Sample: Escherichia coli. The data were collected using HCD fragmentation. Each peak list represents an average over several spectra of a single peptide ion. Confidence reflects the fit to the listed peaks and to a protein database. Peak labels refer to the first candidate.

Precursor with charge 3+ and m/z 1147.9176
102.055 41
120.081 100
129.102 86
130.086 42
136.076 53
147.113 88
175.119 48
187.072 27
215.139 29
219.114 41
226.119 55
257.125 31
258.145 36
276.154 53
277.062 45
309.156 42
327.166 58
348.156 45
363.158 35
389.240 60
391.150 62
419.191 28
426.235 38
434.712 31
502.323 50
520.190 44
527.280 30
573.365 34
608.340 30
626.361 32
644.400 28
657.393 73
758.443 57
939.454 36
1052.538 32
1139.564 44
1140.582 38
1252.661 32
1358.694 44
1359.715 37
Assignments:
120.08: F immonium
147.11: y1
129.10: y1-H2O
389.24: y3
327.17: PQT internal
758.44: y7
226.12: PQ internal
276.15: y2
502.32: y4
348.16: FAE internal
1358.69: y13
130.09: y1-NH3
309.16: PQT-H2O internal
102.06: E immonium
219.11: FA internal
426.24: b4
1359.72: y13 isotope
258.15: y2-H2O
573.37: y5
626.36: b6
257.13: NAA internal
527.28: b5
608.34: b6-H2O
644.40: y6
419.19: FAEA internal
187.07: N(deam)A internal
First choice: LSPQTVEQN(deam)AAIFAEAEGLLGSNENVNAALLEK
Chance of being right: 0.50
Other candidates: LSPQTVEQNAAIFAEAEGLLGSN(deam)ENVNAALLEK, 0.25; LSPQTVEQNAAIFAEAEGLLGSNEN(deam)VNAALLEK, 0.15
The doubt is over which residue is modified.
From protein: Glyoxylate/hydroxypyruvate reductase B (ghrB, P37666); Location: 31-63